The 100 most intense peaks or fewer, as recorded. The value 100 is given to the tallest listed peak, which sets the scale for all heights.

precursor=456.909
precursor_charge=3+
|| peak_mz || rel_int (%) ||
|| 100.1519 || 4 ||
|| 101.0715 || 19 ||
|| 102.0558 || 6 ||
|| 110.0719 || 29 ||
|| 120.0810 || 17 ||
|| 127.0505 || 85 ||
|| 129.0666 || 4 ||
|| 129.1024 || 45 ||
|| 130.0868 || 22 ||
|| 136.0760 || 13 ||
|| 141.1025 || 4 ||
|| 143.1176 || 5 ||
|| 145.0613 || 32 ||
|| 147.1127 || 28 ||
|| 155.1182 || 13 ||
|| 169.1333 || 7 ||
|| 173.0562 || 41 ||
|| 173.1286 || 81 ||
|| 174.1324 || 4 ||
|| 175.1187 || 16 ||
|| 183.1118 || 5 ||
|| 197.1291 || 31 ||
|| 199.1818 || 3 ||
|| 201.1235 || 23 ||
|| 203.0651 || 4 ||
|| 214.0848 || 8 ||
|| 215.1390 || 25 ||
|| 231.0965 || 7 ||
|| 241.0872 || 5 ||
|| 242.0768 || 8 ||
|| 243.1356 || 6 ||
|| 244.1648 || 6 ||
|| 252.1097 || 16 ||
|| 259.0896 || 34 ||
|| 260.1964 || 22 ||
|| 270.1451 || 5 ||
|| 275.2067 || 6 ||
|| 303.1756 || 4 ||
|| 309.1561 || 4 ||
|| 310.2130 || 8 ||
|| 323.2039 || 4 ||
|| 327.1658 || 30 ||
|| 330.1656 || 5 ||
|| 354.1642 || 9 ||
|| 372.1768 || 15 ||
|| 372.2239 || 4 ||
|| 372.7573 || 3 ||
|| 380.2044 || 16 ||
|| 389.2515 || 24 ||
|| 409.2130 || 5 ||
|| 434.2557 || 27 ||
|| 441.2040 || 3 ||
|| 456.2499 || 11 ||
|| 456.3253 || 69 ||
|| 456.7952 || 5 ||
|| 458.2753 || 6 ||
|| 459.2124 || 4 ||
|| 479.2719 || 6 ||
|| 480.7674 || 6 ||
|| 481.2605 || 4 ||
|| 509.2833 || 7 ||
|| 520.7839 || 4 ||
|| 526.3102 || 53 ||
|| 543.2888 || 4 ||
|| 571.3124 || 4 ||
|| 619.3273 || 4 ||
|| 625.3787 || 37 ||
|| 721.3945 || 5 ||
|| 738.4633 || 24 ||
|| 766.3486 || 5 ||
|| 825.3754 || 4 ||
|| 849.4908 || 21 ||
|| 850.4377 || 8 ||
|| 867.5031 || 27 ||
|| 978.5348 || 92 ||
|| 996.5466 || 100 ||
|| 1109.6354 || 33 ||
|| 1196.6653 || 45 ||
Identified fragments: 147.1127 y1+ +K; 275.2067 y2+ +K; 389.2515 y3+ +N; 526.3102 y4+ +H; 625.3787 y5+ +V; 738.4633 y6+ +L; 867.5031 y7+ +E; 434.2557 y7++; 996.5466 y8+ +E; 1109.6354 y9+ +L; 1196.6653 y10+ +S; 173.0562 b2+ +GD; 129.1024 y1-H2O+; 130.0868 y1-NH3+; 372.2239 y3-NH3+; 509.2833 y4-NH3+; 849.4908 y7-H2O+; 978.5348 y8-H2O+; 242.0768 b3-H2O+; 145.0613 a2+; 173.1286 int. SL-CO; 183.1118 int. SL-H2O; 201.1235 int. SL; 203.0651 int. DS; 215.1390 int. LE-CO; 243.1356 int. LE; 252.1097 int. HN; 330.1656 int. SLE; 354.1642 int. LEE-H2O; 372.1768 int. LEE; 380.2044 int. HNK; 459.2124 int. SLEE; 479.2719 int. VHNK; 102.0558 immonium E; 110.0719 immonium H; 174.1324 int. SL-CO isotope
Possible peptides:
1. GDSLEELVHNKK, 99%
Modified residues: none
Formula: C58H97N17O21
Calculated mass: 1367.7045 Da
Share of listed intensity explained: 65%
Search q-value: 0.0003
Protein: AMP-dependent synthetase/ligase domain-containing protein (SMACR_01764, A0A8S9A0U6)
Position in protein: 627-638
Species: Sordaria macrospora
Measured neutral mass: 1367.705 Da

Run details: The biological material was derived from Sordaria macrospora. Experimental condition: material: mycelium; medium: biomalt maize medium (BMM), liquid; time: 3 days growth; extract: anti-TagRFP-T pulldown, in-gel tryptic digest. Digestion: trypsin. The instrument was Q Exactive HF. Peaks come from MaxQuant's processed lists, in which most multiply charged fragments are given as 1+.